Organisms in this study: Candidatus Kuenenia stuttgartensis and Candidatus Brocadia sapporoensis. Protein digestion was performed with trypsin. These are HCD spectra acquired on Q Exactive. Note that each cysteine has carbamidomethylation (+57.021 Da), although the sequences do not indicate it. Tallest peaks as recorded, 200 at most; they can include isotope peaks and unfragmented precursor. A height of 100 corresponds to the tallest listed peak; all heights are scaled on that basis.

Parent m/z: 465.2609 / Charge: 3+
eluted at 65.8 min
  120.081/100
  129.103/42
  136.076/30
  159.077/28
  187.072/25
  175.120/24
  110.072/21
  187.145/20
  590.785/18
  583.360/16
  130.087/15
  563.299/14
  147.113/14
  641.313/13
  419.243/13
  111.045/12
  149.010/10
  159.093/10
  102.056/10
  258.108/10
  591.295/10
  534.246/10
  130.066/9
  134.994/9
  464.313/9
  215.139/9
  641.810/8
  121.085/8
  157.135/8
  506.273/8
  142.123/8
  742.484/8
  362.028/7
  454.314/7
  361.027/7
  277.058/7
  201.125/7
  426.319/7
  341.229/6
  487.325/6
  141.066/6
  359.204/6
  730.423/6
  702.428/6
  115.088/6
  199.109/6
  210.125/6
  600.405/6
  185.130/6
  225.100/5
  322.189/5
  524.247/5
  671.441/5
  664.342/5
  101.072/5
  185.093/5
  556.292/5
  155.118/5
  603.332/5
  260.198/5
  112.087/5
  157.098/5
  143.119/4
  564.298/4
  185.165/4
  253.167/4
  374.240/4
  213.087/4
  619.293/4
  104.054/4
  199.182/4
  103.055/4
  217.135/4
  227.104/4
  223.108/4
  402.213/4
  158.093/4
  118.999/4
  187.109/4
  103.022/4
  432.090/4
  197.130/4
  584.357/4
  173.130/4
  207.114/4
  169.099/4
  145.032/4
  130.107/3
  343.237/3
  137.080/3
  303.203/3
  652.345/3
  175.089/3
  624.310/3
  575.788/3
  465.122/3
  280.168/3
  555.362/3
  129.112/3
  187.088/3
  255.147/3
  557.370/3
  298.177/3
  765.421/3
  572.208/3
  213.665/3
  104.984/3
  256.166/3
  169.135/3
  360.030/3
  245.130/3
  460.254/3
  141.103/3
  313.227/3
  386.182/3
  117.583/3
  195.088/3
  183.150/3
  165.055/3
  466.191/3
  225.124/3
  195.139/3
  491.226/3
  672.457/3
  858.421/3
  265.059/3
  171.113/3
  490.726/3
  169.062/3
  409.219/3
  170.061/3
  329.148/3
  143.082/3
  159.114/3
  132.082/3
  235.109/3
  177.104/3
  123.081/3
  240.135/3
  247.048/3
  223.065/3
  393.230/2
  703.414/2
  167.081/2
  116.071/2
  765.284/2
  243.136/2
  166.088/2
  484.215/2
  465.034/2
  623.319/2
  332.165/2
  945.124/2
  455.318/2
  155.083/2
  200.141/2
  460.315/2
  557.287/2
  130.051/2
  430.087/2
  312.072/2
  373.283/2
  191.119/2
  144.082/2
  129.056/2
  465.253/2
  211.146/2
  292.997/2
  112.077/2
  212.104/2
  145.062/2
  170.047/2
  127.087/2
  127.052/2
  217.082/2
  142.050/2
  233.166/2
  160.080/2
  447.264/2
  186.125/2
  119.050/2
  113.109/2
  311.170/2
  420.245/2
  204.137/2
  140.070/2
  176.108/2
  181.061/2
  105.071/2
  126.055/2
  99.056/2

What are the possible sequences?
#1 IRALEFTGSPFR	0.99

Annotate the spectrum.
  175.12 y1
  322.19 y2
  419.24 y3
  210.13 y3^2
  506.27 y4
  563.30 y5
  664.34 y6
  341.23 b3
  454.31 b4
  583.36 b5
  730.42 b6
  158.09 y1-NH3
  402.21 y3-NH3
  245.13 y4-NH3^2
  253.17 b2-NH3
  127.09 b2-NH3^2
  426.32 a4
  555.36 a5
  702.43 a6
  102.06 E immonium
  112.09 R-NH3 immonium
  120.08 F immonium
  121.09 F immonium 13C
  420.25 y3 13C
  455.32 b4 13C
  564.30 y5 13C

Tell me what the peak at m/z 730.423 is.
Peak m/z 730.423 -> b6: the first 6 residues (IRALEF), charge 1+.

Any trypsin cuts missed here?
Missed cleavages: 1; C-terminal to R2.

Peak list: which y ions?
y1, y2, y3, y4, y5 and y6.